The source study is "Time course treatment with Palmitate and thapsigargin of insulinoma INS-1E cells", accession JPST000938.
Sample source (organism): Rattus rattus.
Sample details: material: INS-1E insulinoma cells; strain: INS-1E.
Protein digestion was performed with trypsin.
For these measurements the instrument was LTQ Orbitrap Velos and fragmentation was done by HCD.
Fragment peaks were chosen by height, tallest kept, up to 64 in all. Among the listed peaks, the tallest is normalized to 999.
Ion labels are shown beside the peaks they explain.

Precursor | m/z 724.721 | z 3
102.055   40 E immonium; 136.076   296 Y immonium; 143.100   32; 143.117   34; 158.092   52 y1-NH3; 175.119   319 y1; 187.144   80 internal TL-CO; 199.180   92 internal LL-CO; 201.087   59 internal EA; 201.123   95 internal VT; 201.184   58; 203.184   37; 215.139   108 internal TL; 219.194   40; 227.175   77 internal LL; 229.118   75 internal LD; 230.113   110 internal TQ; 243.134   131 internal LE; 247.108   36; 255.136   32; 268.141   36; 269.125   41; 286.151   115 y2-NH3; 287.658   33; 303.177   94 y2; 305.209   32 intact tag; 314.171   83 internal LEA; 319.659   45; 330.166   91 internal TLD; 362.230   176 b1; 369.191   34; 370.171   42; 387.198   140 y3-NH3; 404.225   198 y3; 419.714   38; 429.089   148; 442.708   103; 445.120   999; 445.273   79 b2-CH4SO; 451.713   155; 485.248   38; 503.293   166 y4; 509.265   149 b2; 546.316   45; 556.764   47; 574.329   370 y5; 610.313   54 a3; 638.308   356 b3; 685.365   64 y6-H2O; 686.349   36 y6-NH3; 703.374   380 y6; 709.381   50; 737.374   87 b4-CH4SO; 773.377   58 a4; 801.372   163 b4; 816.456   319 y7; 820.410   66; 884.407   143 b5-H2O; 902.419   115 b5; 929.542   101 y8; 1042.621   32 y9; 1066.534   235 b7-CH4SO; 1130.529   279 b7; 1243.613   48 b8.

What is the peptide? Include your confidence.
[+304.2054]-GM[+15.9949]EYTLDLLLEAVTQR, firm, 99%